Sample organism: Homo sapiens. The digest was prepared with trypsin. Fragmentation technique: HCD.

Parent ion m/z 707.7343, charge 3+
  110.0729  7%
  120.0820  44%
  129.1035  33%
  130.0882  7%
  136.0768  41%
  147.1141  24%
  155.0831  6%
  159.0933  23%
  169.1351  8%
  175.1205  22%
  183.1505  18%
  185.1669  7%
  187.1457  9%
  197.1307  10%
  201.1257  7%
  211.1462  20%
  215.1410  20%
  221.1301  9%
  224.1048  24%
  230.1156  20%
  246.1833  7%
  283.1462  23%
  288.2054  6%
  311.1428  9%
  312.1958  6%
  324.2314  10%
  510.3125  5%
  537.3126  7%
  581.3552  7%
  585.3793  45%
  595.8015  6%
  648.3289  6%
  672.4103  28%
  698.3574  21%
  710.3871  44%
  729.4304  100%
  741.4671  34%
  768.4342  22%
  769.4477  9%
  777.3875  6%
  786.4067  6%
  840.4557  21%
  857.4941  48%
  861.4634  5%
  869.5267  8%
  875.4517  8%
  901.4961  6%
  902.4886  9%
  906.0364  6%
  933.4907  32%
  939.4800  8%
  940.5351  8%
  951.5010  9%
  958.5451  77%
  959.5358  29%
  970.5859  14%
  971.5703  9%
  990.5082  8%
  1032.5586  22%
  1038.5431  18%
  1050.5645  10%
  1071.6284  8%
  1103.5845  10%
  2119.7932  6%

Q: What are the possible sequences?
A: PTLWAEPGSVIIQGSPVTLR
How sure: 0.98

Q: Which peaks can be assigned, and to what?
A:
175.1205	y1
288.2054	y2
585.3793	y5
672.4103	y6
729.4304	y7
857.4941	y8
970.5859	y9
312.1958	b3
698.3574	b6
939.4800	b9
1038.5431	b10
840.4557	y8-NH3
768.4342	y15-NH3++
159.0933	imm W

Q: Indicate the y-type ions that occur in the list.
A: y1, y2, y5, y6, y7, y8 and y9.

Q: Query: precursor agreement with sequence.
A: Computed m/z 707.7283, giving +8.5 ppm error.

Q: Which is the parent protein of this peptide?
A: Leukocyte immunoglobulin-like receptor subfamily A member 2 (LILRA2, Q8N149), residues 29 to 48.

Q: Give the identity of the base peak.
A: At m/z 729.4304 the ion is y7, which denotes the last 7 residues (GSPVTLR), charge 1+.